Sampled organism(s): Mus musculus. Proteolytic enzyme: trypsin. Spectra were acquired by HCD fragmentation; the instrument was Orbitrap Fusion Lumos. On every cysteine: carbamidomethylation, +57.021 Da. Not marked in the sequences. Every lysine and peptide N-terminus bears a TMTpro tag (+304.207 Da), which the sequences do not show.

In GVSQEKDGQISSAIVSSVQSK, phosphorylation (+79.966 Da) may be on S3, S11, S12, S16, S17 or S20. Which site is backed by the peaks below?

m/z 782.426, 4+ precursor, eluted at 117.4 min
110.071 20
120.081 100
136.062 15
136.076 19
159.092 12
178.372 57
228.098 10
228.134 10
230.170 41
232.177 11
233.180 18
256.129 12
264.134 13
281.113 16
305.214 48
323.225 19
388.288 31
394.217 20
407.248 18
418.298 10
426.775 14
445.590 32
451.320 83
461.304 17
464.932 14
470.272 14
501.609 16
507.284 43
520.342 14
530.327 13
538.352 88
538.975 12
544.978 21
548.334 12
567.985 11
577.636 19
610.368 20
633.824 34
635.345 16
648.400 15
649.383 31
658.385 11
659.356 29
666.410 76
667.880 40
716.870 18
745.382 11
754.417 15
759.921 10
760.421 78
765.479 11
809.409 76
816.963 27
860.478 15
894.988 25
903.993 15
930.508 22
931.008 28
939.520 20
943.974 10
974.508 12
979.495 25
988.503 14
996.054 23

b7++ at 716.870, b8++ at 745.382 and b9++ at 809.409: consistent with S3, not with S11. The fragment evidence, b7++ at 716.870, b8++ at 745.382 and b9++ at 809.409, agrees with S3 but not with S12. What is seen for y6++ at 470.272, b7++ at 716.870 and b9++ at 809.409 fits S3 and does not fit S16. The modified site is S3, giving GVS(ph)QEKDGQISSAIVSSVQSK.

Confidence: 0.99
Fragment annotation:
* 228.13 = internal VQ
* 305.21 = cleaved tag
* 451.32 = y1
* 461.30 = b2
* 470.27 = y6++
* 520.34 = y2-H2O
* 530.33 = b3-H3PO4
* 538.35 = y2
* 548.33 = internal KD
* 610.37 = b6-H3PO4++
* 648.40 = y3-H2O
* 649.38 = y3-NH3
* 658.39 = b4-H3PO4
* 659.36 = b6++
* 666.41 = y3
* 667.88 = b7-H3PO4++
* 716.87 = b7++
* 745.38 = b8++
* 760.42 = b9-H3PO4++
* 765.48 = y4
* 809.41 = b9++
* 816.96 = b10-H3PO4++
* 860.48 = b11-H3PO4++
* 903.99 = b12-H3PO4++
* 939.52 = b13-H3PO4++
* 943.97 = b12-H2O++
* 979.50 = b13-H2O++
* 988.50 = b13++
* 996.05 = b14-H3PO4++